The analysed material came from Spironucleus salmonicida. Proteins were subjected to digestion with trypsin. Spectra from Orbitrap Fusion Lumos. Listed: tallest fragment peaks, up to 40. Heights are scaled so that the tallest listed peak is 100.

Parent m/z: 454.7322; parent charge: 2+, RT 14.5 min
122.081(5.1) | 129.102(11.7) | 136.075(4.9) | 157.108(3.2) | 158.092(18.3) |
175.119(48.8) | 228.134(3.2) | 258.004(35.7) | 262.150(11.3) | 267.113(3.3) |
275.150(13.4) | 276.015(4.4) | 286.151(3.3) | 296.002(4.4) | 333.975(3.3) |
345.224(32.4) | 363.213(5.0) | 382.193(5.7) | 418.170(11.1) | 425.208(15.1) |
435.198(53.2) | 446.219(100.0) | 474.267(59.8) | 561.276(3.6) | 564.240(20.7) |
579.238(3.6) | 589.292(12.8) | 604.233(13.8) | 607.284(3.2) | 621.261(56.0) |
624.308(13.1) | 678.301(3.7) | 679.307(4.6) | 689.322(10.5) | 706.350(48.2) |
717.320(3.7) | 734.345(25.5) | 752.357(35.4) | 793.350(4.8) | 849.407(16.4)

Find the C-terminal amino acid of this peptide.
Arginine, i.e. R.

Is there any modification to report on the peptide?
No modifications to list.

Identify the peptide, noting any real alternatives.
RYDEGIR
Confidence in the match: confident, 99%
Could also be: none

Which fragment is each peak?
immonium Y at 136.08 | y1-H2O at 157.11 | y1-NH3 at 158.09 | y1 at 175.12 | y3 at 345.22 | b3-NH3 at 418.17 | b3 at 435.20 | precursor-NH3++ at 446.22 | y4 at 474.27 | b4 at 564.24 | y5 at 589.29 | b5-NH3 at 604.23 | b5 at 621.26 | a6 at 706.35 | b6-NH3 at 717.32 | b6 at 734.35 | y6 at 752.36

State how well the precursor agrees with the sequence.
The m/z calculates to 454.7329, so the error is -1.5 ppm.